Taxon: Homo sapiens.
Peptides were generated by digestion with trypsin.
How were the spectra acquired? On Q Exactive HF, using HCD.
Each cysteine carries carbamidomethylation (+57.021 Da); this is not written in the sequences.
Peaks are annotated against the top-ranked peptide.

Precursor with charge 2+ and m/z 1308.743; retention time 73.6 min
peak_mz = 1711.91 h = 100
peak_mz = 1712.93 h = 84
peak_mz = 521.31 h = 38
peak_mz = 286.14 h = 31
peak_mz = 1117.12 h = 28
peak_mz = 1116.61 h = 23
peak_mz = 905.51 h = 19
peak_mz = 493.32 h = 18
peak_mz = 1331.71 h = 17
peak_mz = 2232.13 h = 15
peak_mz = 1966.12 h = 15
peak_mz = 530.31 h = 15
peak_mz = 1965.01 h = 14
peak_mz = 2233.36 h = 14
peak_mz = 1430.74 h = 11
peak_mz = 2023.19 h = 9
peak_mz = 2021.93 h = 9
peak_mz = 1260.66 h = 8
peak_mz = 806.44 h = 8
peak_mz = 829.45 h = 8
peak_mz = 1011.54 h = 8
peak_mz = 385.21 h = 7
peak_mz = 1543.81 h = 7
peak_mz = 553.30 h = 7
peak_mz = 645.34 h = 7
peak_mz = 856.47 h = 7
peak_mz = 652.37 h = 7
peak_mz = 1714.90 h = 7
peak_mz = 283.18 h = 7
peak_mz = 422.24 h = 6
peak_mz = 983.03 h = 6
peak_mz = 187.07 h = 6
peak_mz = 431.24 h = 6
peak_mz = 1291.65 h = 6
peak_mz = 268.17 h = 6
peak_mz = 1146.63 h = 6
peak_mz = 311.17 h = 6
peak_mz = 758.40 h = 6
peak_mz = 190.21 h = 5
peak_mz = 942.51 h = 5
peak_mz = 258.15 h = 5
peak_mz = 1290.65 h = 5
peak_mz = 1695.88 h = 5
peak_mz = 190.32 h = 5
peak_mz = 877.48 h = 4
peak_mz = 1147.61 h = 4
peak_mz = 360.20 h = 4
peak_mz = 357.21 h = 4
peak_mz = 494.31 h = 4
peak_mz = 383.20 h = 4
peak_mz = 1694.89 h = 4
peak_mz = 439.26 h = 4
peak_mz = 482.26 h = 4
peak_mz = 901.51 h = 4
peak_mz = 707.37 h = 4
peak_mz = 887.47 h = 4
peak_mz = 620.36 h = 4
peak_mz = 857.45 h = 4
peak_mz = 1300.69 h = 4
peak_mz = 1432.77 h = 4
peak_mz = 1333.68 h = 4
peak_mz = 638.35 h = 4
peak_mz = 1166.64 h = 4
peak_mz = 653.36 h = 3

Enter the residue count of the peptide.
27 residues.

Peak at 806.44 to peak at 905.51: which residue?
The residue matching the gap of 99.07 is valine (V), residue mass 99.07.

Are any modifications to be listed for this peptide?
No modification to report.

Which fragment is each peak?
187.07	b2
258.15	a3
286.14	b3
311.17	internal GPGV
360.20	y3
385.21	b4
422.24	internal PLGPG
431.24	y4
482.26	b5
521.31	internal PLGPGV
530.31	y5
645.34	y6
652.37	b7
707.37	y14-NH3(2+)
806.44	b9
829.45	y8
856.47	y17(2+)
905.51	b10
983.03	y20(2+)
1011.54	y21(2+)
1116.61	y23(2+)
1146.63	y11
1260.66	y12
1331.71	y13
1694.89	y17-NH3
1695.88	y17-NH3 M+1

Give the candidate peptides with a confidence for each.
GEVVPLGPGVPALVANGFLALDVAANR
Estimated confidence: near certain, 99%